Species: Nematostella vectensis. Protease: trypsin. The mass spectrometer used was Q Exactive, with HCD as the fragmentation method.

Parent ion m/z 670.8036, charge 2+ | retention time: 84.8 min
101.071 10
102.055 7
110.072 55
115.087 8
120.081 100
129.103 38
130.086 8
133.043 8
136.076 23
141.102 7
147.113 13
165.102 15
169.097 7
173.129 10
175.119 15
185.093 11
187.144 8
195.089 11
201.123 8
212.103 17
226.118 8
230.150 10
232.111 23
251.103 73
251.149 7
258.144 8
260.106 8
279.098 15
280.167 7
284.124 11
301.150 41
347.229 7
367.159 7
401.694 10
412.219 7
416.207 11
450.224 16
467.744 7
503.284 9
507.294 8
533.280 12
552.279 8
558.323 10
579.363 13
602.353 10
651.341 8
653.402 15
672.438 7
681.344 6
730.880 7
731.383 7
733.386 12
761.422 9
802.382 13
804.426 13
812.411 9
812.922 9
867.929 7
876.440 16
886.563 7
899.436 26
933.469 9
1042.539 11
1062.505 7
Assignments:
ion	m/z
y1	147.113
y4	503.284
y5	602.353
y6	733.386
y7	804.426
y8	933.469
y9	1062.505
b2	279.098
y1-H2O	129.103
y1-NH3	130.086
y2-NH3	258.144
a2	251.103
immonium Q	101.071
immonium E	102.055
immonium Y	136.076
Suggested sequence: DYEEAMVDLQK
Assignment confidence: 99%
Not ruled out: none found
Intensity explained: 28%
Backbone bonds with an ion: 7 of 10
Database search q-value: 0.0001
Taxon: Nematostella vectensis
Precursor neutral mass: 1339.593 Da
Order not fixed by the main ion series: D1-Y2, D8-Q10